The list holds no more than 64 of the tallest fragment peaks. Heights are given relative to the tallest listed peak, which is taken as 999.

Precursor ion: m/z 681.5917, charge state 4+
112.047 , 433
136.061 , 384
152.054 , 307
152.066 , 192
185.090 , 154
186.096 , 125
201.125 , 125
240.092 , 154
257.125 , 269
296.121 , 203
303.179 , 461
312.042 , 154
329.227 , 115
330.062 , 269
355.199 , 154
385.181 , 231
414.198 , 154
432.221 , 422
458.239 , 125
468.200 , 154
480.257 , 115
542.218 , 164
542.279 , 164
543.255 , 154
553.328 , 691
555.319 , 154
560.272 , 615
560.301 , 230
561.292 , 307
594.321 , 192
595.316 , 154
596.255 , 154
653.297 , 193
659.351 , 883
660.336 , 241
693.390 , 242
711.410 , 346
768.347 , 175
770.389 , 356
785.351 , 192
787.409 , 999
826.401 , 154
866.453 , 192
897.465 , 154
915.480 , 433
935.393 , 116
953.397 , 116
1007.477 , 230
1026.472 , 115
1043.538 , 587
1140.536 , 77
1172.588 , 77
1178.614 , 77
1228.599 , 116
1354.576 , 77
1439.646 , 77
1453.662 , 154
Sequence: ASPVSLGVPSEATANNGQQQQVQEQR
Match confidence: 90%
Alternatives: none
Mods: none | Chemical formula: C111H183N37O43 | Error: +3.9 ppm | Intensity explained: 51% | From protein: Anti-sigma-E factor RseA (rseA, P0AFX7) | Position in protein: 145-170 | Precursor neutral mass: 2722.338 Da | Residues the ladder does not order: A1-V4, S5-L6, G7-V8, P9-N16, G17-Q18, Q25-R26
Assigned peaks: 303.179 (y2), 432.221 (y3), 560.272 (y4), 659.351 (y5), 787.409 (y6), 915.480 (y7), 458.239 (y7^2), 1043.538 (y8), 1228.599 (y10), 355.199 (b4), 555.319 (b6), 711.410 (b8), 542.279 (y4-H2O), 543.255 (y4-NH3), 770.389 (y6-NH3), 897.465 (y7-H2O), 1439.646 (y12-NH3), 594.321 (b7-H2O), 693.390 (b8-H2O), 1178.614 (b13-H2O), 201.125 (internal SL), 257.125 (internal QQ)

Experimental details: This sample is of Escherichia coli origin. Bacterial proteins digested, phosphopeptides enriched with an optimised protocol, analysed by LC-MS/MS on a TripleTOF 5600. Sample details: extract: phosphopeptide enrichment. Enzyme used for proteolysis: trypsin. Instrument for these spectra: TripleTOF 5600.